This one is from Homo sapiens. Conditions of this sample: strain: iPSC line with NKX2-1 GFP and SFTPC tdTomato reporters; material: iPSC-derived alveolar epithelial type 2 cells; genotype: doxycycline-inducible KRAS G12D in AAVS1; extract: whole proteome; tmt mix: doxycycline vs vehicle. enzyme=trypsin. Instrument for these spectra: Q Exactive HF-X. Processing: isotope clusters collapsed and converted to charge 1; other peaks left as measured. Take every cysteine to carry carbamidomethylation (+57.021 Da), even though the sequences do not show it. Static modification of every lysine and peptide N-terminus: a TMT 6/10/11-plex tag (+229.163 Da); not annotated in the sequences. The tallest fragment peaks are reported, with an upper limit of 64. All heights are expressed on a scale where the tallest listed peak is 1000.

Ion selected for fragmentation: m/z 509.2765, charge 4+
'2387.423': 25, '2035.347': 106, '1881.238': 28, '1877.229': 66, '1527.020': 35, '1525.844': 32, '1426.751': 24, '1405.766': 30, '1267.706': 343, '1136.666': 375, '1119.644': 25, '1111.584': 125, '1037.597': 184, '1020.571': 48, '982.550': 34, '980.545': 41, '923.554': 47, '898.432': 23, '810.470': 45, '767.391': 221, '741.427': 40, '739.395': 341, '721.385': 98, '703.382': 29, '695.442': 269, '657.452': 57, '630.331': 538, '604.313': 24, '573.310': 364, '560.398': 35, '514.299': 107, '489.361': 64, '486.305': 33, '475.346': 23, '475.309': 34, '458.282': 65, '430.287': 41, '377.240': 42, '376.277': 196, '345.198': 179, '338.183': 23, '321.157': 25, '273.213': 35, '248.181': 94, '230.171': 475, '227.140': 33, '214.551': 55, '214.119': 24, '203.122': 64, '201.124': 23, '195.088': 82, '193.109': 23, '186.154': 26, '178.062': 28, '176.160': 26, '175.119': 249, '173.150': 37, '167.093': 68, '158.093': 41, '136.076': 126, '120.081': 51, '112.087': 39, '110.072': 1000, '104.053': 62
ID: DIDGHMVNLDKYR
Reliability: 99%
Close rivals: none in contention
Molecular formula: C83[13C]8H146N22[15N]2O26S
Theoretical neutral mass: 2033.0770 Da
Mass error: -0.0 ppm
Bonds covered: 12 of 12
Source protein: Phospholipid hydroperoxide glutathione peroxidase GPX4 (GPX4, P36969)
Protein positions: 48-60
Taxon: Homo sapiens
Precursor neutral mass: 2033.077 Da
Peak identities: 175.119: y1, 338.183: y2, 695.442: y3, 810.470: y4, 923.554: y5, 1037.597: y6, 1136.666: y7, 1267.706: y8, 345.198: b1, 458.282: b2, 573.310: b3, 630.331: b4, 767.391: b5, 898.432: b6, 158.093: y1-NH3, 321.157: y2-NH3, 1020.571: y6-NH3, 1119.644: y7-NH3, 430.287: a2, 739.395: a5, 167.093: int. GH-CO, 195.088: int. GH, 214.119: int. VN, 104.053: immonium M, 110.072: immonium H, 112.087: immonium R-NH3, 136.076: immonium Y, 230.171: tag ion